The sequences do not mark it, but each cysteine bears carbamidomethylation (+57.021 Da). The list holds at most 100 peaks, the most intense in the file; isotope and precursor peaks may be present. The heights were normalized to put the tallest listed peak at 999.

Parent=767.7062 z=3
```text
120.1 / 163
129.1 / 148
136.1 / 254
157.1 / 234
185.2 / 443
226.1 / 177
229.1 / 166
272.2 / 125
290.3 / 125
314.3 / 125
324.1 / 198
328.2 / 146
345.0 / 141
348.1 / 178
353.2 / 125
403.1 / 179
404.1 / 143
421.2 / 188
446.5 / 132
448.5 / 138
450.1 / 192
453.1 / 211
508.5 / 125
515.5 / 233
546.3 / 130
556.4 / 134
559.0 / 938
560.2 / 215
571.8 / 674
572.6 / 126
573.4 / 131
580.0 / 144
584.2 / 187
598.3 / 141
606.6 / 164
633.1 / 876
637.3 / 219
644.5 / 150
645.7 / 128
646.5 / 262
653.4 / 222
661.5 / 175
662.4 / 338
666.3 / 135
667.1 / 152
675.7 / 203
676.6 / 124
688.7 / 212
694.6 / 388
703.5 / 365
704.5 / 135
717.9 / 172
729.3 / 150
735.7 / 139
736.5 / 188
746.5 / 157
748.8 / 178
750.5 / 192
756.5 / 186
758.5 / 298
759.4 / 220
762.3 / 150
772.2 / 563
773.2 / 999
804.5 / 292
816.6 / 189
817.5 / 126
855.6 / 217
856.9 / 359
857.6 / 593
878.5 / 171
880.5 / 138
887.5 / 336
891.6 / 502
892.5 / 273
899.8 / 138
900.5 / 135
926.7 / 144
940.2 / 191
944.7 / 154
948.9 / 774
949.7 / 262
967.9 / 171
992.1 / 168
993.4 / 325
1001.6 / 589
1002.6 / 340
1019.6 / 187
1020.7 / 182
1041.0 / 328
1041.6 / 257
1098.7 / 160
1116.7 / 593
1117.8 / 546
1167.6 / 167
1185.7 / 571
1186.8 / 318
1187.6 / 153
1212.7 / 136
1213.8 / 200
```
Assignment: RNPFGWEGGPSPGASTGPVSTSR
Confidence: confident, 99%
Mods: none; Theoretical neutral mass: 2300.0934 Da; Error: +1.5 ppm; Explained intensity: 32%; Bonds covered: 11 of 22; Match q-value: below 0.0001; Protein match: DnaJ domain-containing protein (TGME49_214530, S8GDN0); Protein positions: 578-600; Organism: Toxoplasma gondii; Observed mass: 2300.097 Da
Labelled peaks:
- y12²⁺, 559.0
- b12-H2O²⁺, 633.1
- y12, 1116.7
- b9, 1001.6
- b11, 1185.7
- y17²⁺, 772.2
- y9, 891.6
- y7, 703.5
- b9 iso1, 1002.6
- b7, 887.5
- b11 iso1, 1186.8
- b6, 758.5
- y8, 804.5
- y9 iso1, 892.5
- y6, 646.5
- y11, 1019.6
- immonium F, 120.1
- b10, 1098.7
- b8 or y10-H2O, 944.7
- b19²⁺, 926.7
- y7 iso1, 704.5
- y9²⁺, 446.5

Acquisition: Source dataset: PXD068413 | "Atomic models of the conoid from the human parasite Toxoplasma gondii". Sample: Toxoplasma gondii. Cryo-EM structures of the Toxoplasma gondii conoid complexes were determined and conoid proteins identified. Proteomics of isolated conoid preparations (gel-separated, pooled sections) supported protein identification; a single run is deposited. Digestion protease: trypsin. The mass spectrometer used for acquisition was Orbitrap Eclipse. The fragment scans are low resolution (about ±0.5 m/z).